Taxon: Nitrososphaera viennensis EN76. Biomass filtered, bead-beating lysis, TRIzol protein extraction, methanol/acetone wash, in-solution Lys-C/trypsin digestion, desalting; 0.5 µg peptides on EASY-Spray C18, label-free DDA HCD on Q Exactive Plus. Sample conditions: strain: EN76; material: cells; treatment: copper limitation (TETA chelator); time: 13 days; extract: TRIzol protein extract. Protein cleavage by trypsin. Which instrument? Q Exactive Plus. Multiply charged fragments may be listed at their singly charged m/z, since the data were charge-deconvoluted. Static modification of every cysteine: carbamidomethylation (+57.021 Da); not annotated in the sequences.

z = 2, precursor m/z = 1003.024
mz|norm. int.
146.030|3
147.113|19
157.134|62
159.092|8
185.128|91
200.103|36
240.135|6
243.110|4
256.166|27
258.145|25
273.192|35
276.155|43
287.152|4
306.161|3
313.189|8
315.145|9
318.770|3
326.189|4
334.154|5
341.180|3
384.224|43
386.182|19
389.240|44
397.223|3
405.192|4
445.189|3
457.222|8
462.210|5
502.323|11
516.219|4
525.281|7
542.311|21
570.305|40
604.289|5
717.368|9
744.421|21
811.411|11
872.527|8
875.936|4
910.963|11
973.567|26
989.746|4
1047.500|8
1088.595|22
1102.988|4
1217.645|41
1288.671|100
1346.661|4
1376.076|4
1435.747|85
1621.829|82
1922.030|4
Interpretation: AIAQWFAEDTKNQIIEK
Est. probability: 0.99
Competing matches: none
Mods: none
Molecular formula: C91H141N23O28
Share of listed intensity explained: 89%
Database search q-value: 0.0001
From protein: Uncharacterized protein (NVIE_014020, A0A060HR35)
Species: Nitrososphaera viennensis
Neutral mass: 2004.033 Da
Order taken from the database: A1-I2, N12-Q13
Explained peaks:
y1	147.113
y2	276.155
y3	389.240
y4	502.323
y6	744.421
y7	872.527
y8	973.567
y9	1088.595
y10	1217.645
y11	1288.671
y12	1435.747
y13	1621.829
y13²⁺	811.411
y15²⁺	910.963
b2	185.128
b3	256.166
b4	384.224
b5	570.305
b6	717.368
y2-H2O	258.145
a2	157.134
a5	542.311
AQ internal	200.103
NQ internal	243.110
QW-CO internal	287.152
WF-CO internal	306.161
IAQ internal	313.189
QW internal	315.145
WF internal	334.154
AQW internal	386.182
WFA internal	405.192
QWF internal	462.210
immonium W	159.092